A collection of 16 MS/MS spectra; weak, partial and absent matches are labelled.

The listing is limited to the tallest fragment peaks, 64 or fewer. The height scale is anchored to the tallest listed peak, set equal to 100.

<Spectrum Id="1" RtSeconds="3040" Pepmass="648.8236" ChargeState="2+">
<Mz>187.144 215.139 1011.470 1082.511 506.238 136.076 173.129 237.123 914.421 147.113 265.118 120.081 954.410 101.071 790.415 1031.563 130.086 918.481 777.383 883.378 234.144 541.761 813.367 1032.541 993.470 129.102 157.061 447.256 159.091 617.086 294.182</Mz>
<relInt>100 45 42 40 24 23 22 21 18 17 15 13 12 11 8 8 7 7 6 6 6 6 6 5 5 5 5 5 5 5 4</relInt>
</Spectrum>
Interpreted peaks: 147.113 is y_1 +K, 234.144 is y_2 +S, 813.367 is y_6, 914.421 is y_7 +T, 1011.470 is y_8 +P, 506.238 is y_8 2+, 1082.511 is y_9 +A, 541.761 is y_9 2+, 215.139 is b_2 +TL, 129.102 is y_1-H2O, 130.086 is y_1-NH3, 993.470 is y_8-H2O, 187.144 is a_2, 159.091 is imm(W)
Peptide matches:
  TLAPTWEELSK with a sodium ion in place of a proton (+21.982 Da); the site is not settled, probable
Taxon: Homo sapiens | Observed mass: 1295.633 Da

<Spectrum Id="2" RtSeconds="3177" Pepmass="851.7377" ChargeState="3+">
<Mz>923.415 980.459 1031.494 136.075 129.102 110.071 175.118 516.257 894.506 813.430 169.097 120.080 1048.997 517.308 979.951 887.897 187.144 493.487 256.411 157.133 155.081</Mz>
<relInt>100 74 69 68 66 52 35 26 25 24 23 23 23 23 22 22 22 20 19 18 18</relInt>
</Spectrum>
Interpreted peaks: 175.118 is y_1 +R, 517.308 is y_5, 1031.494 is y_11, 516.257 is y_11 2+, 887.897 is y_17 2+, 923.415 is y_18 2+ +A, 979.951 is y_19 2+ +I, 157.133 is a_2, 169.097 is int. PA, 110.071 is imm(H), 120.080 is imm(F)
Peptide matches:
  LASGEHIAAFC(+57.02)LTEPASGSDAASIR and a sodium ion in place of a proton (+21.982 Da), position not fixed by the fragments, possible
Observed mass: 2552.191 Da

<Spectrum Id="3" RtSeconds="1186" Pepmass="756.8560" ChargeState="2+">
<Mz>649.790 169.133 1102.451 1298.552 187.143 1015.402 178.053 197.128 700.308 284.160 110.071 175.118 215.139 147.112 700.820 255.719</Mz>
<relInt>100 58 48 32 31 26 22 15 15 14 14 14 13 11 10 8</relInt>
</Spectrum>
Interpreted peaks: 147.112 is y_1 +K, 1015.402 is y_9, 1102.451 is y_10 +S, 1298.552 is y_12 +PV, 649.790 is y_12 2+, 700.308 is y_13 2+ +T, 215.139 is b_2 +LT, 197.128 is b_2-H2O, 187.143 is a_2, 284.160 is int. PVS
Peptide matches:
  LTPVSPESSSTEEK plus a sodium ion in place of a proton (+21.982 Da), site not determined, possible
Observed mass: 1511.697 Da

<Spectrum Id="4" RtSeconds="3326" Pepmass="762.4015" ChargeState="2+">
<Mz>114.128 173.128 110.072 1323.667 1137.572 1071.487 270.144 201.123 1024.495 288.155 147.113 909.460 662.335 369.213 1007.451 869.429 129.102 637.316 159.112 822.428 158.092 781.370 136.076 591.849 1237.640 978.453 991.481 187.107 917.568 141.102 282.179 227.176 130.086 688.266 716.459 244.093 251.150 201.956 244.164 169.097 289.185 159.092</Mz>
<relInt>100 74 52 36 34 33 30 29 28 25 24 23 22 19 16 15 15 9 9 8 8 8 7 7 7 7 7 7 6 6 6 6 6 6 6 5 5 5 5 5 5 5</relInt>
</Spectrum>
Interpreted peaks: 147.113 is y_1 +K, 822.428 is y_8, 909.460 is y_9 +S, 1024.495 is y_10 +D, 1137.572 is y_11 +I, 1323.667 is y_13 +SV, 662.335 is y_13 2+, 201.123 is b_2 +SI, 288.155 is b_3 +S, 129.102 is y_1-H2O, 130.086 is y_1-NH3, 1007.451 is y_10-NH3, 270.144 is b_3-H2O, 369.213 is b_4-H2O, 173.128 is a_2, 159.112 is int. SV-CO, 169.097 is int. SV-H2O, 187.107 is int. SV, 227.176 is int. IL
Peptide matches:
  SISVIDSPGILSGEK plus a sodium ion in place of a proton (+21.982 Da), site not determined, probable
Taxon: Homo sapiens | Observed mass: 1522.788 Da

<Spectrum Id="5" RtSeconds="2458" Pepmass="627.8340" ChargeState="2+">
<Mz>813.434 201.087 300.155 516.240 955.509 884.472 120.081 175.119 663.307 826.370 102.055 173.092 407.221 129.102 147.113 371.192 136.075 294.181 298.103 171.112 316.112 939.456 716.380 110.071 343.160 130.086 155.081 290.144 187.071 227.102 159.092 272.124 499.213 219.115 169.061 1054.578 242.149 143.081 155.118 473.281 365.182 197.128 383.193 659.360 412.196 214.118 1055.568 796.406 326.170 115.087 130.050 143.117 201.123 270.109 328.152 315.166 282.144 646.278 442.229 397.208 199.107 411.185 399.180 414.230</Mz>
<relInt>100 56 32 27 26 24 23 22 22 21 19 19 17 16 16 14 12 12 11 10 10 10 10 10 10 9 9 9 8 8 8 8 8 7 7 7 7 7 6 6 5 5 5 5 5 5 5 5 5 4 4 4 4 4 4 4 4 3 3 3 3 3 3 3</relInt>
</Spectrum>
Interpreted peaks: 175.119 is y_1 +R, 473.281 is y_4 +AQV, 659.360 is y_5 +W, 716.380 is y_6 +G, 813.434 is y_7 +P, 407.221 is y_7 2+, 884.472 is y_8 +A, 955.509 is y_9 +A, 1054.578 is y_10 +V, 201.087 is b_2 +AE, 300.155 is b_3 +V, 371.192 is b_4 +A, 442.229 is b_5 +A, 796.406 is y_7-NH3, 282.144 is b_3-H2O, 173.092 is a_2, 115.087 is int. AA-CO, 143.081 is int. AA, 143.117 is int. VA-CO, 155.081 is int. PG, 171.112 is int. VA, 242.149 is int. VAA, 412.196 is int. APGW, 102.055 is imm(E), 159.092 is imm(W)
Peptide matches:
  AEVAAPGWAQVR, confident
Taxon: Homo sapiens | Observed mass: 1253.653 Da | Termini: one end was not made by the enzyme

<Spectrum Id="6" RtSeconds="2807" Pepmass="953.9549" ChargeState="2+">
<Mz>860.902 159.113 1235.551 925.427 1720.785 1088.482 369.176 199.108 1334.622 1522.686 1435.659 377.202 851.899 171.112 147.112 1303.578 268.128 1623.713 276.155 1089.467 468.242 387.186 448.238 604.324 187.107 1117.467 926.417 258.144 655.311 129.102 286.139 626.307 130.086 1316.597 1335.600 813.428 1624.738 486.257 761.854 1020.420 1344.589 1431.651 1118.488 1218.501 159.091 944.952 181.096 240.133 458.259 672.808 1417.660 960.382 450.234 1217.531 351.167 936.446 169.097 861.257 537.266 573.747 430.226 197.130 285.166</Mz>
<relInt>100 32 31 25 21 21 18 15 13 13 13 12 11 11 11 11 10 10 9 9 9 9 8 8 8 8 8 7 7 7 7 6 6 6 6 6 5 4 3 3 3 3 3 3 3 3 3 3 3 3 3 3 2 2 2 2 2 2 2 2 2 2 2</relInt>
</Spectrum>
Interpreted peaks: 147.112 is y_1 +K, 276.155 is y_2 +E, 377.202 is y_3 +T, 448.238 is y_4 +A, 604.324 is y_6 +GV, 925.427 is y_9 +PSD(+21.98), 1088.482 is y_10 +Y, 1235.551 is y_11 +F, 1334.622 is y_12 +V, 1435.659 is y_13 +T, 1522.686 is y_14 +S, 761.854 is y_14 2+, 1720.785 is y_16 +PT, 860.902 is y_16 2+, 187.107 is b_2 +SV, 1303.578 is b_12, 129.102 is y_1-H2O, 130.086 is y_1-NH3, 258.144 is y_2-H2O, 430.226 is y_4-H2O, 1217.531 is y_11-H2O, 1316.597 is y_12-H2O, 1417.660 is y_13-H2O, 851.899 is y_16-H2O 2+, 169.097 is b_2-H2O, 159.113 is a_2, 944.952 is p-H2O 2+, 171.112 is int. VA, 181.096 is int. PT-H2O, 197.130 is int. VP, 199.108 is int. PT, 268.128 is int. PTS-H2O, 286.139 is int. PTS, 387.186 is int. PTST, 486.257 is int. PTSTV
Peptide matches:
  SVPTSTVFYPSDGVATEK with a sodium ion in place of a proton (+21.982 Da) (unlocalised), probable
Taxon: Homo sapiens | Observed mass: 1905.895 Da

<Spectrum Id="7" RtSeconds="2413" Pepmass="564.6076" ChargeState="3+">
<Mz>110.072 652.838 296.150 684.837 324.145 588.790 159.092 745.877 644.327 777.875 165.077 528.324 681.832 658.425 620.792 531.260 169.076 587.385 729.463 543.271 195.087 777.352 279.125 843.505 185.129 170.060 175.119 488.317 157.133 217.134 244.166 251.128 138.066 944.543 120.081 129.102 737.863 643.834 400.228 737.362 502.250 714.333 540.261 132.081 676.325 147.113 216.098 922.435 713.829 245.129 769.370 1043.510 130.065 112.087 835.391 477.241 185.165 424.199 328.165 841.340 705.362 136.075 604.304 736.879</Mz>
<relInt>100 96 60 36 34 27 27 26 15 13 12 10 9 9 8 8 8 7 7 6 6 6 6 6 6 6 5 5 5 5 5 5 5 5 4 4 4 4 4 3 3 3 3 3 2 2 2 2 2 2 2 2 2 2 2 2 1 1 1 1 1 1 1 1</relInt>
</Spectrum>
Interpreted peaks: 147.113 is y_1 +K, 244.166 is y_2 +P, 528.324 is y_5 +AGR, 684.837 is y_12 2+, 777.875 is y_13 2+ +W, 324.145 is b_2 +HW, 129.102 is y_1-H2O, 652.838 is y_12-CH4SO 2+, 676.325 is y_12-NH3 2+, 745.877 is y_13-CH4SO 2+, 769.370 is y_13-NH3 2+, 296.150 is a_2, 543.271 is p-CH4SO 3+, 217.134 is int. PF-CO, 245.129 is int. PF, 110.072 is imm(H), 112.087 is imm(R-NH3), 120.081 is imm(F), 159.092 is imm(W)
Peptide matches:
  HWPFM(+15.99)VVNDAGRPK + a sodium ion in place of a proton (+21.982 Da) (site open), unlikely
Observed mass: 1690.801 Da

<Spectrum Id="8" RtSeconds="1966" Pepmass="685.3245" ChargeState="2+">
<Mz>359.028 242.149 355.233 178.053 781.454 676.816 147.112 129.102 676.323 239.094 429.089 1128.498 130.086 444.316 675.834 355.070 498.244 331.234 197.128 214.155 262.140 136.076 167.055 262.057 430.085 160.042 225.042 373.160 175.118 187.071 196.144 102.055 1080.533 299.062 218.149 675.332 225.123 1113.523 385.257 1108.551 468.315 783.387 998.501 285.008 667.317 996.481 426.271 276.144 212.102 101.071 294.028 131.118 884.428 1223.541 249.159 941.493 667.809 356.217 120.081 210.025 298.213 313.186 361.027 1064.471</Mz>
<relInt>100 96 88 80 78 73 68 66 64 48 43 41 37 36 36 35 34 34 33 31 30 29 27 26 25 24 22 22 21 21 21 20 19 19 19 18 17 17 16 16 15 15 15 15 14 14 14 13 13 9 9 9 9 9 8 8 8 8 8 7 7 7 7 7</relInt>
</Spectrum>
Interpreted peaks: 147.112 is y_1 +K, 884.428 is y_8, 1128.498 is y_10 +DE, 242.149 is b_2 +QL, 1223.541 is b_11, 129.102 is y_1-H2O, 130.086 is y_1-NH3, 225.123 is b_2-NH3, 101.071 is a_1, 214.155 is a_2, 676.323 is p-H2O 2+, 676.816 is p-NH3 2+, 102.055 is imm(E)
Peptide matches:
  QLDEGEISTIDK with a sodium ion in place of a proton (+21.982 Da) (unlocalised), possible
Observed mass: 1368.634 Da

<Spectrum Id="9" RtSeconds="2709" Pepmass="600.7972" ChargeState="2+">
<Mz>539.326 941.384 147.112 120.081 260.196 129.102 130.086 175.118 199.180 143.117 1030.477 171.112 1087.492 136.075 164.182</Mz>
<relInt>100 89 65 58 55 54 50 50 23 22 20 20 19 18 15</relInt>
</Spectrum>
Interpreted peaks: 147.112 is y_1 +K, 260.196 is y_2 +I, 1030.477 is y_9, 1087.492 is y_10 +G, 171.112 is b_2 +IG, 941.384 is b_9, 129.102 is y_1-H2O, 130.086 is y_1-NH3, 143.117 is a_2, 120.081 is imm(F)
Peptide matches:
  IGSGFDNIDIK with a sodium ion in place of a proton (+21.982 Da); the site is not settled, possible
Observed mass: 1199.580 Da

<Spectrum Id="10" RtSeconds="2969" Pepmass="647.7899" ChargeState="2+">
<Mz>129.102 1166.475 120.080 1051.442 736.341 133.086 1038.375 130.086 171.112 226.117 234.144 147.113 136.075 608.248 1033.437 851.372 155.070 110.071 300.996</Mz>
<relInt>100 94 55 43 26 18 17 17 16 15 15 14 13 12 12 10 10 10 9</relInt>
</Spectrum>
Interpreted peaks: 147.113 is y_1 +K, 234.144 is y_2 +S, 851.372 is y_6, 1051.442 is y_8 +AE, 1166.475 is y_9 +D, 129.102 is y_1-H2O, 130.086 is y_1-NH3, 1033.437 is y_8-H2O, 226.117 is b_2-H2O, 120.080 is imm(F)
Peptide matches:
  KDAEDWFFSK and a sodium ion in place of a proton (+21.982 Da), position not fixed by the fragments, probable
Taxon: Homo sapiens | Observed mass: 1293.565 Da

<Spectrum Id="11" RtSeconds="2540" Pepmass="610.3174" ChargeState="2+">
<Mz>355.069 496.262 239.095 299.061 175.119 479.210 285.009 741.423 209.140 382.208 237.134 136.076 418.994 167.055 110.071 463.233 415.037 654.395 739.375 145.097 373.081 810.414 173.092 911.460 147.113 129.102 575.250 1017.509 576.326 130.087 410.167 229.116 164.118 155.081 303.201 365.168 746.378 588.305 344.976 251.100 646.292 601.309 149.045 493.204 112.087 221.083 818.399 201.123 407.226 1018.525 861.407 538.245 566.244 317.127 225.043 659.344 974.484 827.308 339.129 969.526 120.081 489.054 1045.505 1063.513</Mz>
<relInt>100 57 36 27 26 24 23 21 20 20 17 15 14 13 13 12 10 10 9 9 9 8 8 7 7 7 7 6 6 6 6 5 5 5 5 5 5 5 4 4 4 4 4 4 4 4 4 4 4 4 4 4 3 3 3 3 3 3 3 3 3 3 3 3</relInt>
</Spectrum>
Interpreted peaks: 175.119 is y_1 +R, 654.395 is y_6, 741.423 is y_7 +S, 969.526 is y_9 +ID, 251.100 is b_2 +LD(+21.98), 479.210 is b_4 +ID, 566.244 is b_5 +S, 974.484 is b_9, 1045.505 is b_10 +A, 538.245 is a_5, 601.309 is p-H2O 2+, 112.087 is imm(R-NH3)
Peptide matches:
  LDIDSPPITAR plus a sodium ion in place of a proton (+21.982 Da), site not determined, possible
Observed mass: 1218.620 Da

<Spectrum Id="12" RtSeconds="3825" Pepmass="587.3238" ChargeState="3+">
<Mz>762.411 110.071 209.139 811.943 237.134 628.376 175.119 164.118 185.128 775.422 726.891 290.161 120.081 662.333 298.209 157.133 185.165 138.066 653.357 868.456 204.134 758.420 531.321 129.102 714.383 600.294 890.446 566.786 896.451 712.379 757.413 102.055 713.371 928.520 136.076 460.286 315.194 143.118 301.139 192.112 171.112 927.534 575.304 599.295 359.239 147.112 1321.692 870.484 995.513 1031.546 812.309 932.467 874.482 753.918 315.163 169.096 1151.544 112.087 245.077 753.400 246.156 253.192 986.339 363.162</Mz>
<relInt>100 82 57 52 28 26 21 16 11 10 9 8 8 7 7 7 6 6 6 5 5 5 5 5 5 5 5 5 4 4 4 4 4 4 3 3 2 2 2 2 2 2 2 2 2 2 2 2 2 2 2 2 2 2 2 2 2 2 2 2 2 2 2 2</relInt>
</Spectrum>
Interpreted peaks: nothing assigned
Peptide matches: no reliable match
Observed mass: 1758.950 Da

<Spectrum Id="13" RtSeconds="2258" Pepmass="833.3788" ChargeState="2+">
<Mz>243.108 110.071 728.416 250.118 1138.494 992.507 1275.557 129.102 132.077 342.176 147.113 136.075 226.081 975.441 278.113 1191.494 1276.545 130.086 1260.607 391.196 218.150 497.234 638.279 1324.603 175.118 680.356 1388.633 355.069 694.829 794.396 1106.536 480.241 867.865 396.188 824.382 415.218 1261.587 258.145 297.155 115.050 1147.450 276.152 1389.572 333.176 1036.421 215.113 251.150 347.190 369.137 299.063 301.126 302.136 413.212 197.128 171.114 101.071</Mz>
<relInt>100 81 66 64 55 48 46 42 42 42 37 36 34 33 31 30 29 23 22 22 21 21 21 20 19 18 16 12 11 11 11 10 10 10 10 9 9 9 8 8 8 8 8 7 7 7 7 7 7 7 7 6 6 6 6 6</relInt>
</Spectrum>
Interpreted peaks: 147.113 is y_1 +K, 276.152 is y_2 +E, 347.190 is y_3 +A, 975.441 is y_8, 1138.494 is y_9 +Y, 1275.557 is y_10 +H, 638.279 is y_10 2+, 1388.633 is y_11 +L, 694.829 is y_11 2+, 278.113 is b_2 +NY, 391.196 is b_3 +L, 1191.494 is b_9, 129.102 is y_1-H2O, 130.086 is y_1-NH3, 258.145 is y_2-H2O, 250.118 is a_2, 824.382 is p-H2O 2+, 251.150 is int. LH, 301.126 is int. HY, 101.071 is imm(Q), 110.071 is imm(H), 136.075 is imm(Y)
Peptide matches:
  NYLHYSLYDQAEK with a sodium ion in place of a proton (+21.982 Da); the site is not settled, probable
Taxon: Homo sapiens | Observed mass: 1664.743 Da

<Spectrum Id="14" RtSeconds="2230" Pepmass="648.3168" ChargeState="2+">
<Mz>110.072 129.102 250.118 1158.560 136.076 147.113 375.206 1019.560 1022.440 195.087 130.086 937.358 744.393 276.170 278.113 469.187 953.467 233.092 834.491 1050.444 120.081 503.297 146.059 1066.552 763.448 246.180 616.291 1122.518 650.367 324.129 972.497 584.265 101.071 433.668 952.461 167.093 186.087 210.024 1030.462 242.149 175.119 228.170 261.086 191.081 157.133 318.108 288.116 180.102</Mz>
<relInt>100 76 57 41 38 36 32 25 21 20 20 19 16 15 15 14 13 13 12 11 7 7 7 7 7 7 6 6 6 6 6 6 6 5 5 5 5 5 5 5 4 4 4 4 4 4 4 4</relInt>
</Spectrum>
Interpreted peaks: 147.113 is y_1 +K, 246.180 is y_2 +V, 744.393 is y_6, 972.497 is y_8 +ID, 1158.560 is y_10 +GE, 195.087 is b_2 +HG, 324.129 is b_3 +E, 433.668 is b_7 2+, 937.358 is b_8 +A, 469.187 is b_8 2+, 1050.444 is b_9 +I, 129.102 is y_1-H2O, 130.086 is y_1-NH3, 228.170 is y_2-H2O, 167.093 is a_2, 110.072 is imm(H), 136.076 is imm(Y)
Peptide matches:
  HGEIDYEAIVK with a sodium ion in place of a proton (+21.982 Da) (unlocalised), probable
Taxon: Homo sapiens | Observed mass: 1294.619 Da

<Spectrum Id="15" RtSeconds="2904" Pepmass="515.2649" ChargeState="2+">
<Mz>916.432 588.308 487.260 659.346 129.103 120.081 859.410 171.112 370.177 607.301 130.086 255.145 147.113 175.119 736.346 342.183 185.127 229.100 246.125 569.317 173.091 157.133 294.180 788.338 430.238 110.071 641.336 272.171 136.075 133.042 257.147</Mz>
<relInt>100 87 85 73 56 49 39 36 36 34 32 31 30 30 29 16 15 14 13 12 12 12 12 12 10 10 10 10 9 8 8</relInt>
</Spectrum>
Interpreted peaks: 147.113 is y_1 +K, 294.180 is y_2 +F, 859.410 is y_7, 916.432 is y_8 +G, 171.112 is b_2 +LG, 607.301 is b_6, 736.346 is b_7 +E, 129.103 is y_1-H2O, 130.086 is y_1-NH3, 120.081 is imm(F)
Peptide matches:
  LGSLVDEFK, carrying a sodium ion in place of a proton (+21.982 Da) at an undetermined site, probable
Taxon: Homo sapiens | Observed mass: 1028.515 Da

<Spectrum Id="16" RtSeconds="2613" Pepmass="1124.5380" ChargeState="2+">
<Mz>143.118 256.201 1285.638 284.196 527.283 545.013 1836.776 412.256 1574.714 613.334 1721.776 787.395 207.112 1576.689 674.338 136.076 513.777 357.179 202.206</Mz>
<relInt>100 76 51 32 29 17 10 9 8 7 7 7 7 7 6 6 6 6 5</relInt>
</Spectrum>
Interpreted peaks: 613.334 is y_5, 787.395 is y_7 +SS, 1285.638 is y_12, 1574.714 is y_15 +SSD, 1721.776 is y_16 +F, 284.196 is b_2 +(+57.02)-IL, 412.256 is b_3 +Q, 527.283 is b_4 +D, 143.118 is a_1, 256.201 is a_2, 357.179 is int. LQD
Peptide matches:
  (+57.02)-ILQDFSSDPSSNLSSHSLEK, possible
Observed mass: 2247.061 Da

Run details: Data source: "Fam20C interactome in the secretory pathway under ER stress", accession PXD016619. The specimen is from Homo sapiens. Sample details: strain: HepG2; material: cells; genotype: FLAG-tagged Fam20C overexpression; extract: anti-FLAG immunoprecipitation, in-gel digest. Proteins were cut into peptides with trypsin. Acquisition details: instrument Q Exactive, fragmentation HCD.